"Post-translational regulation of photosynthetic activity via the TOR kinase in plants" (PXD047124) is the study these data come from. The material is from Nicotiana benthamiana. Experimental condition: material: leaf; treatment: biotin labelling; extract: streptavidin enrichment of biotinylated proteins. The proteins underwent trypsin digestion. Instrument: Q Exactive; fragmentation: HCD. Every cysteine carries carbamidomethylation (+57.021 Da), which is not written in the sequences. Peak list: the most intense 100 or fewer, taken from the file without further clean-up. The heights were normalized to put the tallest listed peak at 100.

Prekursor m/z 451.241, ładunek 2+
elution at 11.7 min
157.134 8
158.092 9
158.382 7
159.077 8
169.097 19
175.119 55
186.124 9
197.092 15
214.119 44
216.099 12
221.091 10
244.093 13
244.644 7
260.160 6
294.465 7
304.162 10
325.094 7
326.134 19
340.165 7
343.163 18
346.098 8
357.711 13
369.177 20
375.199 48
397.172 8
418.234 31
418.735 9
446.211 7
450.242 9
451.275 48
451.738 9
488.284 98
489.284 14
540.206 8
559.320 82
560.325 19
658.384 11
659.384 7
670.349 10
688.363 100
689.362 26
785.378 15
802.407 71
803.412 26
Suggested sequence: VNEALAER (prob. 99%)
Molecular formula: C37H64N12O14; Matched intensity: 74%; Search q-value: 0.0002
Interpreted peaks: 158.092 = y1-NH3, 175.119 = y1, 186.124 = a2, 197.092 = b2-NH3, 214.119 = b2, 216.099 = internal NE-CO, 244.093 = internal NE, 244.644 = y4^2+, 304.162 = y2, 326.134 = b3-NH3, 343.163 = b3, 375.199 = y3, 397.172 = b4-NH3, 488.284 = y4, 489.284 = y4 isotope, 559.320 = y5, 560.325 = y5 isotope, 670.349 = y6-H2O, 688.363 = y6, 689.362 = y6 isotope, 785.378 = y7-NH3, 802.407 = y7, 803.412 = y7 isotope